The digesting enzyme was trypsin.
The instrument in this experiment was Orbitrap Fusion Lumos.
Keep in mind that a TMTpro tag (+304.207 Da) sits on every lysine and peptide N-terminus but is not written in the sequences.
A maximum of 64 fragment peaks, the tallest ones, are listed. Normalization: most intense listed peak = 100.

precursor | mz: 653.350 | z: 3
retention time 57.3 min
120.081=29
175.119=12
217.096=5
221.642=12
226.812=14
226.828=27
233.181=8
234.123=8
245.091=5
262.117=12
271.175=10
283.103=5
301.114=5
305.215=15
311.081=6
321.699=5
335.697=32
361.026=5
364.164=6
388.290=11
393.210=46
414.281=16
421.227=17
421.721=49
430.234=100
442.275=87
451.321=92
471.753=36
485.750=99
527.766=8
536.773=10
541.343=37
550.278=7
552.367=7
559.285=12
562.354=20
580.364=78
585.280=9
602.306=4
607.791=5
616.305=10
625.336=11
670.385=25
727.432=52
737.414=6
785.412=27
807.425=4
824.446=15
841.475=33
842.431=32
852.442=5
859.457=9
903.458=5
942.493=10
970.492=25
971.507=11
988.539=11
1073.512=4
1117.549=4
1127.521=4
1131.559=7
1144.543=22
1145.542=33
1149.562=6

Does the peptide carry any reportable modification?
Yes, deamidation on N4.

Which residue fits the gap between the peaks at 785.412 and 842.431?
The spacing of 57.019 matches glycine (G), whose residue mass is 57.021.

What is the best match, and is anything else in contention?
1) HVEN[+0.9840]GQFNFEK, 99%

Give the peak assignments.
120.081 -> imm. F, 221.642 -> b1^2, 234.123 -> int FN-CO, 262.117 -> int FN, 271.175 -> b2^2, 301.114 -> int N[+0.9840]GQ, 305.215 -> intact tag, 335.697 -> b3^2, 393.210 -> b4^2, 414.281 -> a1, 421.721 -> b5^2, 442.275 -> b1, 451.321 -> y1, 485.750 -> b6^2, 541.343 -> b2, 550.278 -> b7-H2O^2, 559.285 -> b7^2, 562.354 -> y2-H2O, 580.364 -> y2, 607.791 -> b8-NH3^2, 616.305 -> b8^2, 670.385 -> b3, 727.432 -> y3, 785.412 -> b4, 824.446 -> y4-NH3, 841.475 -> y4, 842.431 -> b5, 942.493 -> a6, 970.492 -> b6, 988.539 -> y5

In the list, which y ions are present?
y1, y2, y3, y4 and y5.

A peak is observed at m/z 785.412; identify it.
m/z 785.412 is labelled b4, which refers to the first 4 residues (HVEN), charge 1+.

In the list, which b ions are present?
b1, b2, b3, b4, b5, b6, b7 and b8.

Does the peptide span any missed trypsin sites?
There are none.